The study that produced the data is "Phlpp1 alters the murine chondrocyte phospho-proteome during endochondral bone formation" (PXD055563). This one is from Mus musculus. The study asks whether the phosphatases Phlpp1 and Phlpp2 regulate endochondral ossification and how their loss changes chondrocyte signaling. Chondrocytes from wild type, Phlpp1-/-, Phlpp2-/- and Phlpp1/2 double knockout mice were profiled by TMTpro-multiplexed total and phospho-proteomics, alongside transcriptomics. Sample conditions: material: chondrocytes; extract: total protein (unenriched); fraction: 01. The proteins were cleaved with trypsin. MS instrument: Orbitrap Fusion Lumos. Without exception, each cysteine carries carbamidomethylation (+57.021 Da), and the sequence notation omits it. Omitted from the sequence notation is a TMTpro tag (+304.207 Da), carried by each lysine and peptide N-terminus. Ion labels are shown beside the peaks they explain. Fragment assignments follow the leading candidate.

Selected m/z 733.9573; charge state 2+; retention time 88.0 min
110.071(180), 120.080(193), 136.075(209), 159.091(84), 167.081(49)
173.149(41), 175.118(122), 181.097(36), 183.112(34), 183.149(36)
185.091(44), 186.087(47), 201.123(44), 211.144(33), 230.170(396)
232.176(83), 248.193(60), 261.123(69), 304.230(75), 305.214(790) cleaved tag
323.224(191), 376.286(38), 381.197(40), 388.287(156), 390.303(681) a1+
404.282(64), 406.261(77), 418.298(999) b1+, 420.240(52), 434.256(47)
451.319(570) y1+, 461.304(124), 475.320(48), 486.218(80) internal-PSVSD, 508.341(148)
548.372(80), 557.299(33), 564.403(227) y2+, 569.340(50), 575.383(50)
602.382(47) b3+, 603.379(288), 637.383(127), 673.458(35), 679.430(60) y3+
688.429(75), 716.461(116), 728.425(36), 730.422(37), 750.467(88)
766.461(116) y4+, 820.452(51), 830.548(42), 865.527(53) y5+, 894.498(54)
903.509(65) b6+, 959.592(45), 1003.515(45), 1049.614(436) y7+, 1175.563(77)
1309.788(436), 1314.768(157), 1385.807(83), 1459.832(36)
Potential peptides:
  IPSVSDLK: 0.99
Modifications: only the fixed ones; Formula: C54[13C]14H117N11[15N]4O19; Intensity explained: 46%; Cleavages seen: 6 of 7; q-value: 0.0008; From protein: Elongation factor G, mitochondrial (Gfm1, Q8K0D5); Protein's organism: Mus musculus; Order not shown by the fragments: P2-S3
Likely also present: LGQIIEGK, charge 2, m/z 733.47; its peaks: b2+ 475.320, y2+ 508.341, b3+ 603.379, y3+ 637.383, b4+ 716.461, y4+ 750.467